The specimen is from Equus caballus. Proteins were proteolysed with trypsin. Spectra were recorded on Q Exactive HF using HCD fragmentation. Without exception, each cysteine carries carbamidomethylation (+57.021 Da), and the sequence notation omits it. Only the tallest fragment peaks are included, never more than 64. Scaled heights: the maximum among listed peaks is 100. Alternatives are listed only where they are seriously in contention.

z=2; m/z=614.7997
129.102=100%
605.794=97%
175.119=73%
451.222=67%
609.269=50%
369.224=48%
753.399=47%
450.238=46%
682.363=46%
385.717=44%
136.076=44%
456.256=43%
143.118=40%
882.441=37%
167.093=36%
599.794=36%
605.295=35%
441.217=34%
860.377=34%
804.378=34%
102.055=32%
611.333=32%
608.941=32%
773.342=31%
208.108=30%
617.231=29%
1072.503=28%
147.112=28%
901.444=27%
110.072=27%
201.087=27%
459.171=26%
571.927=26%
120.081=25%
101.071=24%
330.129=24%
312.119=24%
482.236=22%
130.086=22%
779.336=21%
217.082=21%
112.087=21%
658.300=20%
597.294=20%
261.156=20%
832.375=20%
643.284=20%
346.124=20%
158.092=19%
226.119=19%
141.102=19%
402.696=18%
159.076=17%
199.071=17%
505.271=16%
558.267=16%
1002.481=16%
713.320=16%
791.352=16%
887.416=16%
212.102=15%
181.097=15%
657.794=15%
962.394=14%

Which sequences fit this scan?
(ac)-ASEEASRSPPR, almost certain, 99%

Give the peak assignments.
- 102.06: immonium E
- 112.09: immonium R-NH3
- 158.09: y(1)-NH3
- 175.12: y(1)
- 201.09: b(2)
- 312.12: b(3)-H2O
- 330.13: b(3)
- 346.12: internal-SEE
- 369.22: y(3)
- 385.72: y(7)²⁺
- 450.24: y(8)²⁺
- 456.26: y(4)
- 459.17: b(4)
- 605.79: precursor-H2O²⁺
- 682.36: y(6)-NH3
- 753.40: y(7)-NH3
- 773.34: b(7)
- 832.38: a(8)
- 860.38: b(8)
- 882.44: y(8)-NH3

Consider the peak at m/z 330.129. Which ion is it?
m/z 330.129 is assigned as b(3), that is, the first 3 residues (ASE), charge 1+.

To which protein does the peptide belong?
Dolichol-phosphate mannosyltransferase subunit 1 (DPM1, F7AEN3), residues 2 to 12.

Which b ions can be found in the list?
b2, b3, b4, b7 and b8.